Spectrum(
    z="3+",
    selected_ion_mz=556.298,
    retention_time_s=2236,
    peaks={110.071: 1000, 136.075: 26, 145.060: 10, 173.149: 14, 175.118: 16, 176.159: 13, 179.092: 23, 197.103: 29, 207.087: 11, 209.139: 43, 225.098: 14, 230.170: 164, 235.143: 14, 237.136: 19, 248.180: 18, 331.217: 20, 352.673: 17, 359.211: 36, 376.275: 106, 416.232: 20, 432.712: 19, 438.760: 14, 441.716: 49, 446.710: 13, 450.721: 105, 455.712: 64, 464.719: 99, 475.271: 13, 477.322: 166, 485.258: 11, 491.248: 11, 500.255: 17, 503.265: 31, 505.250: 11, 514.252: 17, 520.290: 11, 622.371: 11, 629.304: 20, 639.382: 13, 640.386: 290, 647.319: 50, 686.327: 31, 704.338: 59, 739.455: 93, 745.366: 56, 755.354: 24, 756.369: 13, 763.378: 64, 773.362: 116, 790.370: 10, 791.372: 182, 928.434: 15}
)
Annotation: none
First choice: not identified
Precursor neutral mass: 1665.872 Da

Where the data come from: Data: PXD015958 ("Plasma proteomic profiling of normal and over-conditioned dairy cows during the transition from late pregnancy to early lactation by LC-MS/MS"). Sample source (organism): Bos taurus. The proteins underwent trypsin digestion. MS instrument: Q Exactive Plus.